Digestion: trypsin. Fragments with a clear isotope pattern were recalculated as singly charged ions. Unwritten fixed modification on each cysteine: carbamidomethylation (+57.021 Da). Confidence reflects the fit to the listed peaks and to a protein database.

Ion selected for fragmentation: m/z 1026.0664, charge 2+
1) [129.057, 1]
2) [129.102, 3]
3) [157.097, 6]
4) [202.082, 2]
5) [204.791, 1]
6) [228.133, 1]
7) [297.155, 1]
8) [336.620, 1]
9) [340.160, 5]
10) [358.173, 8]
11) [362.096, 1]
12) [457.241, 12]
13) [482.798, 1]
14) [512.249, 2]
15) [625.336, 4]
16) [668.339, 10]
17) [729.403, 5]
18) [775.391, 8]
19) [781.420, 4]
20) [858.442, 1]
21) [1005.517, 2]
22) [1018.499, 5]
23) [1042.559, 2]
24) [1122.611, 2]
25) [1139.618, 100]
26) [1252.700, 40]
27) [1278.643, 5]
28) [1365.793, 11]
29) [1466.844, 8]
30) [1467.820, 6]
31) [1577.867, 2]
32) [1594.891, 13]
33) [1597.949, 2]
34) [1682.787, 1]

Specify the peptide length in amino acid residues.
A total of 18 residues.

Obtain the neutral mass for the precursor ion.
By the relation M = (m/z − 1.00728) × 2, M is 2050.118 Da.

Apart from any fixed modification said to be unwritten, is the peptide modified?
Yes, it bears carbamylation on the N-terminus.

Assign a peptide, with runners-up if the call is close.
* [Carbamyl]-ISNVQTIIPALELANQQR	0.85
* something else	0.15

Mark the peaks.
129.102 (a(1)), 157.097 (b(1)), 202.082 (int SN), 228.133 (int VQ), 340.160 (b(3)-H2O), 358.173 (b(3)), 457.241 (b(4)), 668.339 (b(6)-H2O), 729.403 (y(6)), 781.420 (b(7)-H2O), 858.442 (y(7)), 1042.559 (y(9)), 1139.618 (y(10)), 1252.700 (y(11)), 1365.793 (y(12)), 1466.844 (y(13)), 1577.867 (y(14)-NH3), 1594.891 (y(14))

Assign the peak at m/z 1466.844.
It is y(13) at m/z 1466.844: the last 13 residues (TIIPALELANQQR), charge 1+.

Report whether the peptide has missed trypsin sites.
Missed cleavages: none.

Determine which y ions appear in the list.
y6, y7, y9, y10, y11, y12, y13 and y14.

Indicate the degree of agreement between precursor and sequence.
The error is +0.6 ppm, given a calculated m/z of 1026.0658.